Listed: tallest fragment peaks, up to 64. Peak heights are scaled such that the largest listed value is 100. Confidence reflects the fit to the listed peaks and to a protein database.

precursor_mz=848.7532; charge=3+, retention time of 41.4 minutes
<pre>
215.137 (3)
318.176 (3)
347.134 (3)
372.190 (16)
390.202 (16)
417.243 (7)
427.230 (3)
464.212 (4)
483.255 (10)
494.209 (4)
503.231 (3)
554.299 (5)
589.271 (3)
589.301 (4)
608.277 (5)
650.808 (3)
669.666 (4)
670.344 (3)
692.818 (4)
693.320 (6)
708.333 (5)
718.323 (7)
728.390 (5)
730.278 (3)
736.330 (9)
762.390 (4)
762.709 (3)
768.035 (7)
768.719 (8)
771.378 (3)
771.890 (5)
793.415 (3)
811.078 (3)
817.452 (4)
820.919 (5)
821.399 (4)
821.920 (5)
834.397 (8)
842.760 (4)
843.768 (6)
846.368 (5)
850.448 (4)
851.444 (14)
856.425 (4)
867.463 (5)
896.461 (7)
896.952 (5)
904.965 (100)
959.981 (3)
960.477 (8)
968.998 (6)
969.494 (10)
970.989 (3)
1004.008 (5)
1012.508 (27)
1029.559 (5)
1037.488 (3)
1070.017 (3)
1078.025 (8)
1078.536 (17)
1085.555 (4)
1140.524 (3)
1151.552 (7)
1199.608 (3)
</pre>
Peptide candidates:
1. ELFMSQPAVSQQISMLEAHVGNK: confident, 99%
Mass error: -5.3 ppm | Matched intensity: 69% | Cleavages seen: 13 of 22 | Protein: DNA-binding transcriptional regulator, LysR family (yjiE, A0AAC9D1H7) | Precursor neutral mass: 2543.238 Da
Fragment annotation:
a2 215.14
y3 318.18
int MSQ 347.13
b3-H2O 372.19
b3 390.20
y4 417.24
int PAVSQ 483.26
b4-H2O 503.23
y5 554.30
b5 608.28
a6 708.33
b6-H2O 718.32
b6 736.33
y14-H2O++ 762.39
y14++ 771.38
y15++ 820.92
precursor-H2O+++ 842.76
y8-NH3 850.45
y16++ 856.43
y8 867.46
y17-NH3++ 896.46
y17++ 904.97
y18-H2O++ 959.98
y18-NH3++ 960.48
y18++ 969.00
y18++ 13C 969.49
y19-NH3++ 1004.01
y19++ 1012.51
y20++ 1078.03
y20++ 13C 1078.54
y10 1085.56
y21++ 1151.55
y22-NH3++ 1199.61

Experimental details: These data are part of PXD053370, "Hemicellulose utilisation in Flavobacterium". Species sampled: Flavobacterium sp. F52. Recorded for this sample: strain: DSM2064 (UW101); material: whole cells; medium: minimal A medium with glucose. Digestion: trypsin. Instrument = Orbitrap Fusion.